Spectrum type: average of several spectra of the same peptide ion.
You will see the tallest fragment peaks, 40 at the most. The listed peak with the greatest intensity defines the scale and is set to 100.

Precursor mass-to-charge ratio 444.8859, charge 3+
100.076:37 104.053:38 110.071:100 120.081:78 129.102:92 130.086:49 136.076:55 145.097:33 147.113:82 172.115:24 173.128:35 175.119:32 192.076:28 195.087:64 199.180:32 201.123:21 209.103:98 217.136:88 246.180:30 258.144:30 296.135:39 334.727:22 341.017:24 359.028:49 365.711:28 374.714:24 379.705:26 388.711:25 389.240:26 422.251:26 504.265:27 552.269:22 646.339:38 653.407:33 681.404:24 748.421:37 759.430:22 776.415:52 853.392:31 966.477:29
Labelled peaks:
147.113	y1
389.240	y3
504.265	y4
853.392	y7
966.477	y8
552.269	y9(2+)
129.102	y1-18
130.086	y1-17
258.144	y2-18
145.097	a2
296.135	internal TGH
110.071	imm. H
136.076	imm. Y
Match: ATGHIDYADLEK, secure, 99%
Modified residues: none; Elemental formula: C58H89N15O21; Bond coverage: 6 of 11; Source protein: Serine hydroxymethyltransferase (glyA, P0A825); Location: 149-160; Protein's organism: Escherichia coli

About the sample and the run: In terms of species, the sample is from Escherichia coli. The method of fragmentation was HCD.